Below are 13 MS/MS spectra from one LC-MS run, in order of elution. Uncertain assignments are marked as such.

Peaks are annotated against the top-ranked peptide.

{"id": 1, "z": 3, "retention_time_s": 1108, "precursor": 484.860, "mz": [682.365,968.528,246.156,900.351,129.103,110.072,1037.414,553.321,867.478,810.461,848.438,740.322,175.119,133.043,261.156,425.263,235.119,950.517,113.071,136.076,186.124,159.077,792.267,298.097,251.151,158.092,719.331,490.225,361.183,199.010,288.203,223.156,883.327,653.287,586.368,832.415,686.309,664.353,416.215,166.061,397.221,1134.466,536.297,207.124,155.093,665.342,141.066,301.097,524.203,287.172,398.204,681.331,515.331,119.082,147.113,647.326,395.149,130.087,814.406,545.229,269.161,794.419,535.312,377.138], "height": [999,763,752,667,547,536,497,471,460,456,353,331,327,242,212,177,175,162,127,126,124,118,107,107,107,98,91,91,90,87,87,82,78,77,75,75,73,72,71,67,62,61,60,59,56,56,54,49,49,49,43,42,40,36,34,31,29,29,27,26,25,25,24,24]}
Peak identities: 110.07 is immonium H, 133.04 is immonium C(cam), 136.08 is immonium Y, 141.07 is b2-H2O, 158.09 is y1-NH3, 159.08 is b2, 175.12 is y1, 246.16 is y2, 301.10 is b3-H2O, 361.18 is y3, 395.15 is C(+57.02)PH internal, 490.23 is y4, 653.29 is y5, 740.32 is y6, 883.33 is y7-NH3, 900.35 is y7, 1037.41 is y8, 1134.47 is y9
Rank 1: GTC(+57.02)PHC(+57.02)SYEDAR
Chance of being right: 0.99
Runners-up: none close

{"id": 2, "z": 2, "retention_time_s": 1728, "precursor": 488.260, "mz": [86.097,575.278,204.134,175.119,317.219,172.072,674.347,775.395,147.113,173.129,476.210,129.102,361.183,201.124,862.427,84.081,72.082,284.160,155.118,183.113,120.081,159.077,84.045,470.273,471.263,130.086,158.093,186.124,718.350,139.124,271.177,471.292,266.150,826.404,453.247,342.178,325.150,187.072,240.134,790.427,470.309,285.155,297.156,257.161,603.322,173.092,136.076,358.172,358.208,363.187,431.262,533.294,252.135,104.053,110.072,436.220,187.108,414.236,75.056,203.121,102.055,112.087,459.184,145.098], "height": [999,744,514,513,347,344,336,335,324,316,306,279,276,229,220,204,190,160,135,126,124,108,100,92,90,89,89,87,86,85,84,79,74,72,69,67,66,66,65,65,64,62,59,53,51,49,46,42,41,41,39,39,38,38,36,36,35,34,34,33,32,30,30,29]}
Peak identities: 72.08 is immonium V, 86.10 is immonium L/I, 112.09 is immonium R-NH3, 158.09 is y1-NH3, 159.08 is DA-CO internal, 173.13 is a2, 175.12 is y1, 183.11 is b2-H2O, 187.07 is DA internal, 201.12 is b2, 284.16 is b3-H2O, 361.18 is y3, 459.18 is y4-NH3, 476.21 is y4, 575.28 is y5, 674.35 is y6, 775.40 is y7, 862.43 is y8
Rank 1: LSTVVDADR
Chance of being right: 0.99
Runners-up: none close

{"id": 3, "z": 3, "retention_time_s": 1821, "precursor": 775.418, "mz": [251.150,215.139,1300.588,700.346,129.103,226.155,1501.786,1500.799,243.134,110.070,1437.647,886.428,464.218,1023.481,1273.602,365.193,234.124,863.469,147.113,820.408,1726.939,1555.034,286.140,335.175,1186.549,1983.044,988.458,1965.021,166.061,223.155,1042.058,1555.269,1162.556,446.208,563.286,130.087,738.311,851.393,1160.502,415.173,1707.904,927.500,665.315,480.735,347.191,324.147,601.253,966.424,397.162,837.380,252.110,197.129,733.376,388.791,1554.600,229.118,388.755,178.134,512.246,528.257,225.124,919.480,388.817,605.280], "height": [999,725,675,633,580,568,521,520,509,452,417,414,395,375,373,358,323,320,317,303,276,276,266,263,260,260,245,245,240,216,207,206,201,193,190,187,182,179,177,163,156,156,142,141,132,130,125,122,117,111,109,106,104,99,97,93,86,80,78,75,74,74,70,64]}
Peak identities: 129.10 is y1-H2O, 130.09 is y1-NH3, 147.11 is y1, 215.14 is a2, 225.12 is b2-H2O, 243.13 is b2, 286.14 is VEG internal, 347.19 is y3, 528.26 is b5, 605.28 is y5, 733.38 is y6, 820.41 is y7, 863.47 is y15 2+, 919.48 is y8, 927.50 is y17 2+, 1162.56 is y10, 1273.60 is y11-NH3, 1500.80 is y13, 1707.90 is y15-H2O, 1965.02 is y18-H2O, 1983.04 is y18
Rank 1: ELVEGAPKPLKENVSKEEAEK
Chance of being right: 0.99
Runners-up: none close
Probably co-isolated: LHNYHWHVEGMK/2 at m/z 775.87, with 251.15 is b2, 335.18 is y3, 365.19 is b3, 464.22 is y4, 563.29 is y5, 665.32 is b5, 700.35 is y6, 851.39 is b6, 886.43 is y7, 988.46 is b7, 1023.48 is y8, 1186.55 is y9, 1300.59 is y10, 1437.65 is y11

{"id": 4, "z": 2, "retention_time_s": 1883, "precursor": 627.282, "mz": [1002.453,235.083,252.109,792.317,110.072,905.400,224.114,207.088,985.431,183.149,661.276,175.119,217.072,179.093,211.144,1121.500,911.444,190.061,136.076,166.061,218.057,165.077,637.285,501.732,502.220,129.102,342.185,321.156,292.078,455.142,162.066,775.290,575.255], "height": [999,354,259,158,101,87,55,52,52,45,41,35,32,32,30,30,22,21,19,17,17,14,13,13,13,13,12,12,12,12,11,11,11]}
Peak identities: 110.07 is immonium H, 136.08 is immonium Y, 175.12 is y1, 183.15 is PI-CO internal, 211.14 is PI internal, 224.11 is a2, 235.08 is b2-NH3, 252.11 is b2, 292.08 is MC(+57.02) internal, 321.16 is y2-NH3, 342.19 is PIM internal, 455.14 is MC(+57.02)Y internal, 501.73 is y7 2+, 661.28 is y4, 775.29 is y5-NH3, 792.32 is y5, 905.40 is y6, 985.43 is y7-NH3, 1002.45 is y7
Rank 1: NHPIMC(+57.02)YYR
Chance of being right: 0.99
Runners-up: none close

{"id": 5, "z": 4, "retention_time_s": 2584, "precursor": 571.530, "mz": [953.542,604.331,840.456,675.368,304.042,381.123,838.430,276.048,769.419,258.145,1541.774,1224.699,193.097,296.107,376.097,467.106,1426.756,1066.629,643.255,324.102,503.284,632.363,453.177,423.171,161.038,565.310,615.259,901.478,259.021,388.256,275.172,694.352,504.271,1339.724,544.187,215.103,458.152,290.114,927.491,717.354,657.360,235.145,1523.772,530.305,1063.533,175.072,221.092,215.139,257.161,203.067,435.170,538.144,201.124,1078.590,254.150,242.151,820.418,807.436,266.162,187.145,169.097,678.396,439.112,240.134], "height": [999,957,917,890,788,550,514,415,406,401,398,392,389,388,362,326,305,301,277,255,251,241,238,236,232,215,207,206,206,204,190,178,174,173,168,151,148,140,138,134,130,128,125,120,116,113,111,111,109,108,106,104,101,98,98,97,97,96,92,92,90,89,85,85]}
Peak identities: 175.07 is DS-CO internal, 187.15 is TI-CO internal, 193.10 is a2, 203.07 is DS internal, 215.10 is VD internal, 215.14 is TI internal, 221.09 is b2, 258.15 is y2-H2O, 266.16 is HK internal, 296.11 is YC(+57.02)-CO internal, 324.10 is YC(+57.02) internal, 381.12 is b3, 423.17 is C(+57.02)YV internal, 504.27 is y4, 544.19 is b4, 615.26 is a5, 632.36 is y5, 643.26 is b5, 769.42 is y6, 840.46 is y7, 953.54 is y8, 1066.63 is y9, 1224.70 is y11, 1339.72 is y12, 1426.76 is y13, 1523.77 is y14-H2O, 1541.77 is y14
Rank 1: GYC(+57.02)YVVDSDGTIIAHKDIEK
Chance of being right: 0.99
Runners-up: none close

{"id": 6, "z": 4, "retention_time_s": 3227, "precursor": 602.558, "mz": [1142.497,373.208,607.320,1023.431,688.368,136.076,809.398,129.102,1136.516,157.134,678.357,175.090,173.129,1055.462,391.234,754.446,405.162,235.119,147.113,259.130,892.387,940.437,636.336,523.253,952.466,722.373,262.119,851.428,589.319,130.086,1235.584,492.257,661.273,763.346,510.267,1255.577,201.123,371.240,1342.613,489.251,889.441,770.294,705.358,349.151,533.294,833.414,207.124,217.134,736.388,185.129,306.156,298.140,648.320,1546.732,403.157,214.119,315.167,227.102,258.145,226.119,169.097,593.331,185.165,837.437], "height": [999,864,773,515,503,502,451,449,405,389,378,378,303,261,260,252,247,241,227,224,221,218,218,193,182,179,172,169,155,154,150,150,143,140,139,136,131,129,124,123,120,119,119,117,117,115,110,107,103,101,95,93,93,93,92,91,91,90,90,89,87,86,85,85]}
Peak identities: 129.10 is y1-H2O, 130.09 is y1-NH3, 147.11 is y1, 157.13 is a2, 185.13 is b2, 258.15 is y2-H2O, 259.13 is y2-NH3, 533.29 is y4, 648.32 is y5, 763.35 is y6, 892.39 is y7, 1023.43 is y8, 1136.52 is y9, 1235.58 is y10
Rank 1: ALTDKPFSVNVVLMEDDKEEK
Chance of being right: 0.90
Runners-up: none close
Probably co-isolated: MAFNSISDMMAPHPEK/3 at m/z 602.61, with 373.21 is y3, 510.27 is y4, 607.32 is y5, 678.36 is y6, 809.40 is y7, 940.44 is y8, 1055.46 is y9, 1142.50 is y10, 1255.58 is y11, 1342.61 is y12

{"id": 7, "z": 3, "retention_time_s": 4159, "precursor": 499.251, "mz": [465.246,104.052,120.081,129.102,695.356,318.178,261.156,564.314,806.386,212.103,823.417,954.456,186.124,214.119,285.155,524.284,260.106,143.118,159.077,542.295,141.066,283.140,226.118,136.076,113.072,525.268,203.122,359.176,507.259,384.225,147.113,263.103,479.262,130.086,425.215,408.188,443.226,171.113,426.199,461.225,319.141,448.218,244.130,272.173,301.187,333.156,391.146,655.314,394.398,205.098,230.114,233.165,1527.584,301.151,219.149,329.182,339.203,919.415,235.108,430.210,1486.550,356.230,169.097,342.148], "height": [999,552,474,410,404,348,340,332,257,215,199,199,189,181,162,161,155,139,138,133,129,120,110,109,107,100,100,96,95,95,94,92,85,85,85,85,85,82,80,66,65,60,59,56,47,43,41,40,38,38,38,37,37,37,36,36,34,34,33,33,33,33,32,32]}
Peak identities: 104.05 is immonium M, 120.08 is immonium F, 129.10 is y1-H2O, 130.09 is y1-NH3, 141.07 is b2-H2O, 143.12 is AV-CO internal, 147.11 is y1, 159.08 is b2, 171.11 is AV internal, 186.12 is VN-CO internal, 205.10 is FG internal, 212.10 is b3-H2O, 214.12 is VN internal, 230.11 is b3, 244.13 is y2-NH3, 260.11 is MQ internal, 261.16 is y2, 285.16 is AVN internal, 301.15 is y3-NH3, 301.19 is a4, 318.18 is y3, 319.14 is FGN internal, 329.18 is b4, 359.18 is VMQ internal, 384.23 is AVNV internal, 391.15 is MQM internal, 425.22 is b5-H2O, 426.20 is b5-NH3, 443.23 is b5, 448.22 is y4-NH3, 465.25 is y4, 524.28 is b6-H2O, 525.27 is b6-NH3, 542.30 is b6, 564.31 is y5, 695.36 is y6, 806.39 is y7-NH3, 823.42 is y7, 954.46 is y8
Rank 1: GTAVNVMQMVFGNK
Chance of being right: 0.99
Runners-up: none close

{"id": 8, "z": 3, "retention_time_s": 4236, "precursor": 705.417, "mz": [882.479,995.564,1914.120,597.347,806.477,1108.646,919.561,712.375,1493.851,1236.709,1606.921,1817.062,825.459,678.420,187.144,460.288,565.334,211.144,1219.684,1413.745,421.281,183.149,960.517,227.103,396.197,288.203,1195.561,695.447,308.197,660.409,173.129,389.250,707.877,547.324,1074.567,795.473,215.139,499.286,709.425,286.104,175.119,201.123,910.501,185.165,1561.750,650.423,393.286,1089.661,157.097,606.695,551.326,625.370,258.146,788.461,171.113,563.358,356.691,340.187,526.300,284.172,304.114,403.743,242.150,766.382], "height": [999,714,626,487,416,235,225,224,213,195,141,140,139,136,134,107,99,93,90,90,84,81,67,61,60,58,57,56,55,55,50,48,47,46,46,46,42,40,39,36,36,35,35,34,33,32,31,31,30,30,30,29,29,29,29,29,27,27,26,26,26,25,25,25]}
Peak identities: 171.11 is IG internal, 173.13 is a2, 175.12 is y1, 183.15 is PL-CO internal, 187.14 is IT-CO internal, 201.12 is b2, 211.14 is PL internal, 215.14 is IT internal, 242.15 is IQ internal, 258.15 is IGS internal, 308.20 is PPL internal, 356.69 is y6 2+, 389.25 is y3, 421.28 is PPLI internal, 460.29 is y4, 565.33 is PPLIGS internal, 597.35 is y5, 650.42 is a7, 660.41 is b7-H2O, 678.42 is b7, 712.38 is y6, 825.46 is y7, 882.48 is y8, 995.56 is y9, 1108.65 is y10, 1219.68 is y11-NH3, 1236.71 is y11, 1493.85 is y14, 1606.92 is y15, 1817.06 is y17, 1914.12 is y18
Rank 1: ISPPLIGSIQILGIDHAITR
Chance of being right: 0.99
Runners-up: none close

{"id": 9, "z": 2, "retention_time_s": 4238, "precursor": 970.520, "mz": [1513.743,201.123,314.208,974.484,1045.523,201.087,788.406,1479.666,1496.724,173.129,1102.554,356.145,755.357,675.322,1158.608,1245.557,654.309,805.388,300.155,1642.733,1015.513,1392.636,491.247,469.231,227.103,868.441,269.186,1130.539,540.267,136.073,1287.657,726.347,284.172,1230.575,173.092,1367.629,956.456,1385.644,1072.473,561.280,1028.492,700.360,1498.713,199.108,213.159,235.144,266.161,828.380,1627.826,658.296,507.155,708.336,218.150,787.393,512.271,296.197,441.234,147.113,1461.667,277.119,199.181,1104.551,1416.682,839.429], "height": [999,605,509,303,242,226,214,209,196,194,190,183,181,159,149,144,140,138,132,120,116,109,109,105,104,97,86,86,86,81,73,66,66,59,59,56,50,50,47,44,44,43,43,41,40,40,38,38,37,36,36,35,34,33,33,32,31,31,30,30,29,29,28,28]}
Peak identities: 147.11 is y1, 173.13 is a2, 199.11 is PE-CO internal, 201.12 is b2, 227.10 is PE internal, 266.16 is y2-H2O, 284.17 is y2, 296.20 is b3-H2O, 314.21 is b3, 356.15 is PEE internal, 469.23 is LPEE internal, 540.27 is PEELA internal, 561.28 is y4, 658.30 is y5-NH3, 675.32 is y5, 726.35 is PEELAW internal, 788.41 is y6, 974.48 is y7, 1028.49 is y8-NH3, 1045.52 is y8, 1158.61 is y9, 1287.66 is y10, 1416.68 is y11, 1496.72 is y12-NH3, 1513.74 is y12
Rank 1: SLLLPEELAWLNNYHK
Chance of being right: 0.99
Runners-up: none close
Probably co-isolated: AEVYSFDDFLTYGSEAK/2 at m/z 971.44, with 201.09 is b2, 218.15 is y2, 300.16 is b3, 491.25 is y5, 654.31 is y6, 755.36 is y7, 868.44 is y8, 1015.51 is y9, 1130.54 is y10, 1245.56 is y11, 1392.64 is y12, 1479.67 is y13, 1642.73 is y14

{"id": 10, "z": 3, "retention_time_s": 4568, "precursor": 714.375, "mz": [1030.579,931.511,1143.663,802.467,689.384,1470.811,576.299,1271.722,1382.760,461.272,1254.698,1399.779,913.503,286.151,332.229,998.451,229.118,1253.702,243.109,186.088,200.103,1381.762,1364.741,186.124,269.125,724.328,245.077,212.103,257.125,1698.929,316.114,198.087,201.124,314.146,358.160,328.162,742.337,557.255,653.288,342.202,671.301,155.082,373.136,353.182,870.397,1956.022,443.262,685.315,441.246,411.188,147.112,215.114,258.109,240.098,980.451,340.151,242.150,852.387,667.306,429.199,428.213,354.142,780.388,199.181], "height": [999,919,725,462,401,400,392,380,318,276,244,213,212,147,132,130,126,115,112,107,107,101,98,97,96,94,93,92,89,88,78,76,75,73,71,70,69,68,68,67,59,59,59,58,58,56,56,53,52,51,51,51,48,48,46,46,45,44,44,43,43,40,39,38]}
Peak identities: 147.11 is y1, 186.09 is b3, 186.12 is GK internal, 200.10 is AQ internal, 201.12 is DL-CO internal, 215.11 is a4, 229.12 is DL internal, 240.10 is GAE-H2O internal, 242.15 is QL internal, 243.11 is b4, 245.08 is ED internal, 257.13 is QQ internal, 258.11 is GAE internal, 286.15 is a5, 314.15 is b5, 316.11 is AED internal, 328.16 is AQQ internal, 332.23 is y3, 340.15 is EDL-H2O internal, 342.20 is LVE internal, 358.16 is EDL internal, 373.14 is GAED internal, 428.21 is DLAQ internal, 429.20 is AEDL internal, 441.25 is LAQQ internal, 443.26 is y4-H2O, 461.27 is y4, 576.30 is y5, 653.29 is b8-H2O, 671.30 is b8, 689.38 is y6, 724.33 is b9-H2O, 742.34 is b9, 802.47 is y7, 852.39 is b10-H2O, 870.40 is b10, 913.50 is y8-H2O, 931.51 is y8, 980.45 is b11-H2O, 998.45 is b11, 1030.58 is y9, 1143.66 is y10, 1253.70 is y11-H2O, 1254.70 is y11-NH3, 1271.72 is y11, 1381.76 is y12-H2O, 1382.76 is y12-NH3, 1399.78 is y12, 1470.81 is y13, 1698.93 is y15, 1956.02 is y18
Rank 1: GGAGAEDLAQQLVELIDEGKK
Chance of being right: 0.99
Runners-up: none close

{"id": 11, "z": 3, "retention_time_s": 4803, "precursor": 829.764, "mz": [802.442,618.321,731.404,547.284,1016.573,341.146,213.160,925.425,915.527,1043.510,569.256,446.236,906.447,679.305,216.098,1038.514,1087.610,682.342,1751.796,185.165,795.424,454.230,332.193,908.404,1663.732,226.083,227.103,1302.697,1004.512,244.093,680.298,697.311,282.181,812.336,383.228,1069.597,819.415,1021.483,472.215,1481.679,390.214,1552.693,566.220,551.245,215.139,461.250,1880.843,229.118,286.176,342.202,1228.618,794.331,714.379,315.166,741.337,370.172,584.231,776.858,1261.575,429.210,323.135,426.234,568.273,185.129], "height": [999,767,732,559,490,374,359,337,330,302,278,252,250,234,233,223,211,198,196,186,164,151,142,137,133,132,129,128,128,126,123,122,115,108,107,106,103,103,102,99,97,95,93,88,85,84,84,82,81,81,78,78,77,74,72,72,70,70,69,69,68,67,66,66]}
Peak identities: 185.13 is LA internal, 215.14 is TL internal, 216.10 is a2, 226.08 is b2-H2O, 227.10 is PE internal, 229.12 is ID internal, 244.09 is b2, 286.18 is ATL internal, 315.17 is y3-NH3, 323.14 is b3-H2O, 332.19 is y3, 341.15 is b3, 342.20 is IDI internal, 429.21 is y4-NH3, 446.24 is y4, 454.23 is PENI internal, 547.28 is y5, 566.22 is b5-H2O, 569.26 is PENID internal, 584.23 is b5, 618.32 is y6, 679.31 is b6-H2O, 682.34 is PENIDI internal, 697.31 is b6, 714.38 is y7-NH3, 731.40 is y7, 794.33 is b7-H2O, 802.44 is y8, 812.34 is b7, 908.40 is b8-NH3, 915.53 is y9, 925.43 is b8, 1016.57 is y10, 1021.48 is b9-NH3, 1038.51 is b9, 1069.60 is y11-H2O, 1087.61 is y11, 1302.70 is y13
Rank 1: ENPENIDILFSQATLALATNNAK
Chance of being right: 0.99
Runners-up: none close

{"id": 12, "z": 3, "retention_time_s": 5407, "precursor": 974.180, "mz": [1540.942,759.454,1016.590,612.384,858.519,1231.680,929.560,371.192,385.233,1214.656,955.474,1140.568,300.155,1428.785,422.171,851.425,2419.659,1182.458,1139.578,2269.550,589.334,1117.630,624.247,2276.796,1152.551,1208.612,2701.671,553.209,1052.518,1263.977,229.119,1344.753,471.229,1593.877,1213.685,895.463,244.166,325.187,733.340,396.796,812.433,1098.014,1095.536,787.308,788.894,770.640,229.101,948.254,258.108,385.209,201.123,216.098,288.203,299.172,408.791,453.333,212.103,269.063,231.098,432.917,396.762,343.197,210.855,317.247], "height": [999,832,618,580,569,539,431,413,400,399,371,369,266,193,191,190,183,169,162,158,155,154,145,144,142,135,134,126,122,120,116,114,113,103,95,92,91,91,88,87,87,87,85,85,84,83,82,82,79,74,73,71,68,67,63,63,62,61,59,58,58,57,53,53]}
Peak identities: 201.12 is a2, 212.10 is PN internal, 216.10 is NT internal, 229.12 is b2, 258.11 is DAA internal, 288.20 is y2, 299.17 is ANL internal, 300.16 is b3, 325.19 is PNI internal, 343.20 is a4, 371.19 is b4, 612.38 is y5, 759.45 is y6, 858.52 is y7, 929.56 is y8, 1016.59 is y9, 1117.63 is y10, 1213.69 is y11-H2O, 1214.66 is y11-NH3, 1231.68 is y11, 1344.75 is y12, 1428.79 is y13-NH3
Rank 1: IDAAIMAENTANLFTLNTSAVFPNIIR
Chance of being right: 0.90
Runners-up: none close

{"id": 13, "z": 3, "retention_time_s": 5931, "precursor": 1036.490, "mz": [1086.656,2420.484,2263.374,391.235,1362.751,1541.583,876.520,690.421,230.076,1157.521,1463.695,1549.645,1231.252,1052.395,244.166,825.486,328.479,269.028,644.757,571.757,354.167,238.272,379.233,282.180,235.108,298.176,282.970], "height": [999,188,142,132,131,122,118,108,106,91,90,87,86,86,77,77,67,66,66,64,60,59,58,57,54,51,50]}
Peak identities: 230.08 is b2, 244.17 is y2, 298.18 is PLS internal, 391.24 is y3, 690.42 is y6, 876.52 is y8, 1086.66 is y10
Rank 1: DNGDDTYSLASSEMIFGSMPLSVVSIFPK
Chance of being right: 0.60
Runners-up: none close

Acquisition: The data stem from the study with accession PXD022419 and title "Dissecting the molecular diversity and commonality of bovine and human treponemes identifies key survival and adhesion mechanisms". Conditions of this sample: organism: Treponema phagedenis; material: cell pellet. For digestion, trypsin was used. Measured on Q Exactive.